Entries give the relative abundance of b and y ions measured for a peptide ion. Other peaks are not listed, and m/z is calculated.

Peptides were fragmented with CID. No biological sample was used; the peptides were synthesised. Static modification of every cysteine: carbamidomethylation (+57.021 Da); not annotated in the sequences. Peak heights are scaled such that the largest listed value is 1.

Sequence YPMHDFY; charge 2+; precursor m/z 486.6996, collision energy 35
809.329=0.380 <y6>
791.318=1.000 <b6>
712.276=0.220 <y5>
644.250=0.270 <b5>
581.235=0.040 <y4>
529.223=0.090 <b4>
444.177=0.030 <y3>
405.168=0.350 <y6++>
396.163=0.370 <b6++>
392.164=0.010 <b3>
329.150=0.190 <y2>
322.628=0.030 <b5++>
261.123=0.060 <b2>
182.081=0.480 <y1>

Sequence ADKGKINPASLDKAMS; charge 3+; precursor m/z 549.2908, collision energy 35
1210.643=0.010 <b12>
982.532=0.010 <b10>
919.455=0.060 <y9>
895.500=0.060 <b9>
824.462=0.030 <b8>
822.403=0.070 <y8>
787.914=0.040 <y15++>
770.911=0.720 <b15++>
751.365=1.000 <y7>
730.401=0.210 <y14++>
727.410=0.240 <b7>
705.391=0.380 <b14++>
669.872=0.220 <b13++>
666.353=0.520 <y13++>
664.333=0.340 <y6>
637.842=0.020 <y12++>
613.367=0.100 <b6>
605.825=0.180 <b12++>
573.795=0.020 <y11++>
517.253=0.090 <y10++>
500.283=0.060 <b5>
491.769=0.150 <b10++>
460.231=0.220 <y9++>
448.253=0.630 <b9++>
436.222=0.130 <y4>
412.735=0.070 <b8++>
411.705=0.040 <y8++>
376.186=0.020 <y7++>
372.188=0.020 <b4>
364.208=0.040 <b7++>
332.670=0.030 <y6++>
315.166=0.030 <b3>
308.127=0.010 <y3>
307.187=0.010 <b6++>
237.090=0.050 <y2>
187.071=0.020 <b2>

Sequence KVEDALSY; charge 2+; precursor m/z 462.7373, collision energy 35
743.393=0.950 <b7>
697.304=0.020 <y6>
656.361=1.000 <b6>
568.261=0.090 <y5>
543.277=0.110 <b5>
472.240=0.040 <b4>
453.234=0.580 <y4>
382.197=0.090 <y3>
372.200=0.090 <b7++>
357.213=0.110 <b3>
269.113=0.810 <y2>
228.171=0.030 <b2>
182.081=0.590 <y1>